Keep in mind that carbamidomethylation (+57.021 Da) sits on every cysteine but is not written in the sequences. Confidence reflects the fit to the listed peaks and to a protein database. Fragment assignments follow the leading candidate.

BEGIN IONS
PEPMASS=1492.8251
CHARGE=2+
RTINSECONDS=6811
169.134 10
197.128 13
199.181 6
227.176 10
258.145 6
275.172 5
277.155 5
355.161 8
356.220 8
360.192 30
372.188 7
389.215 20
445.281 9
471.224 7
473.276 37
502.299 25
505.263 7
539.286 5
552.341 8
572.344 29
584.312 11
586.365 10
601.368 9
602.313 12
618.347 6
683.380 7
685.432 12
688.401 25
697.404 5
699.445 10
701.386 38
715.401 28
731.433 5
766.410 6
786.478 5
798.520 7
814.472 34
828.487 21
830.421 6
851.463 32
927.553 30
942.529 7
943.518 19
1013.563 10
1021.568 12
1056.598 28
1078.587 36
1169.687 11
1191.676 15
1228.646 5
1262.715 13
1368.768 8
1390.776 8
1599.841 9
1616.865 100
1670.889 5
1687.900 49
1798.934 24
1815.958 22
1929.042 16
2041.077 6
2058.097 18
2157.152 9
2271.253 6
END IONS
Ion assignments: 275.172 [y2+ +QK], 389.215 [y3+ +N], 502.299 [y4+ +L], 601.368 [y5+ +V], 688.401 [y6+ +S], 851.463 [y7+ +Y], 1021.568 [y9+ +GI], 1078.587 [y10+ +G], 1191.676 [y11+ +L], 1262.715 [y12+ +A], 1390.776 [y13+ +Q], 1616.865 [y15+ +PE], 1687.900 [y16+ +A], 1815.958 [y17+ +Q], 1929.042 [y18+ +I], 2058.097 [y19+ +E], 2157.152 [y20+ +V], 227.176 [b2+ +LL], 356.220 [b3+ +E], 552.341 [b5+ +PV], 715.401 [b6+ +Y], 828.487 [b7+ +L], 927.553 [b8+ +V], 1056.598 [b9+ +E], 1169.687 [b10+ +I], 1368.768 [b12+ +QA], 258.145 [y2-NH3+], 372.188 [y3-NH3+], 1599.841 [y15-NH3+], 1670.889 [y16-NH3+], 1798.934 [y17-NH3+], 2041.077 [y19-NH3+], 199.181 [a2+], 169.134 [int PV-CO], 197.128 [int PV], 277.155 [int YL], 355.161 [int PEQ], 360.192 [int PVY], 473.276 [int PVYL], 505.263 [int YLVE], 539.286 [int PEQAL], 572.344 [int PVYLV], 701.386 [int PVYLVE]
Shortlist:
#1 LLEPVYLVEIQAPEQALGGIYSVLNQK (99%)
Theoretical neutral mass: 2983.6270 Da
Explained intensity: 80%
Backbone bonds with an ion: 21 of 26
Organism: Solanum lycopersicum
Measured neutral mass: 2983.636 Da
Stretches of unproven order: P4-V5, P13-E14, G19-I20, Q26-K27

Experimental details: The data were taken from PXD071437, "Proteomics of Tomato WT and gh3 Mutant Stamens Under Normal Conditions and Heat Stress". Organism of origin: Solanum lycopersicum. Proteomes of tomato Micro-Tom wild type and gh3 mutant stamens are compared. Stamens from 10 mm buds were sampled under normal conditions and after 5 days of heat stress. The design tests genotype and heat effects. The digest was prepared with trypsin. Mass spectrometer: Q Exactive.